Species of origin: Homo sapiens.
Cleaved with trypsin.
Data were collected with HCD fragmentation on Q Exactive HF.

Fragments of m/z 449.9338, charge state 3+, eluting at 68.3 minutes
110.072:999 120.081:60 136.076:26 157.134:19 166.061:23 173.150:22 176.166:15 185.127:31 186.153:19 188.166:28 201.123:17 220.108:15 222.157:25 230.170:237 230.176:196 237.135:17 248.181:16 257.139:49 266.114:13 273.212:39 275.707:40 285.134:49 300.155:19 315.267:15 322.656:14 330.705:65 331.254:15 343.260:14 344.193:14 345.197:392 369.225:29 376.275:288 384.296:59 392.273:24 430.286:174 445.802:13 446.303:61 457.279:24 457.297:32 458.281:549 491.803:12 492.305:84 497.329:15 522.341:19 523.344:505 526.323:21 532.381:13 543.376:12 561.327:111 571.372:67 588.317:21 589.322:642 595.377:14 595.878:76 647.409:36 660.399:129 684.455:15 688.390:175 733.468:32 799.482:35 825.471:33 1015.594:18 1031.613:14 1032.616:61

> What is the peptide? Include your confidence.
1) [TMT6plex]-DIMVHFK[TMT6plex] | 99%

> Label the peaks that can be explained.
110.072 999 Imm-H
120.081 60 Imm-F
136.076 26 unknown
157.134 19 unknown
166.061 23 unknown
173.150 22 unknown
176.166 15 unknown
185.127 31 unknown
186.153 19 unknown
188.166 28 unknown
201.123 17 unknown
220.108 15 unknown
222.157 25 unknown
230.170 237 tag ion
230.176 196 unknown
237.135 17 int VH
248.181 16 unknown
257.139 49 int HF-CO
266.114 13 unknown
273.212 39 unknown
275.707 40 unknown
285.134 49 int HF
300.155 19 unknown
315.267 15 unknown
322.656 14 unknown
330.705 65 y3++
331.254 15 unknown
343.260 14 unknown
344.193 14 unknown
345.197 392 b1
369.225 29 unknown
376.275 288 y1
384.296 59 unknown
392.273 24 unknown
430.286 174 a2
445.802 13 unknown
446.303 61 unknown
457.279 24 unknown
457.297 32 unknown
458.281 549 b2
491.803 12 unknown
492.305 84 unknown
497.329 15 unknown
522.341 19 unknown
523.344 505 y2
526.323 21 unknown
532.381 13 unknown
543.376 12 unknown
561.327 111 a3
571.372 67 unknown
588.317 21 unknown
589.322 642 b3
595.377 14 unknown
595.878 76 unknown
647.409 36 unknown
660.399 129 y3
684.455 15 unknown
688.390 175 b4
733.468 32 unknown
799.482 35 unknown
825.471 33 unknown
1015.594 18 unknown
1031.613 14 unknown
1032.616 61 unknown

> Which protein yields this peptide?
Cullin-4A (CUL4A, Q13619), residues 503 to 509.

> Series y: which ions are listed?
y1, y2 and y3.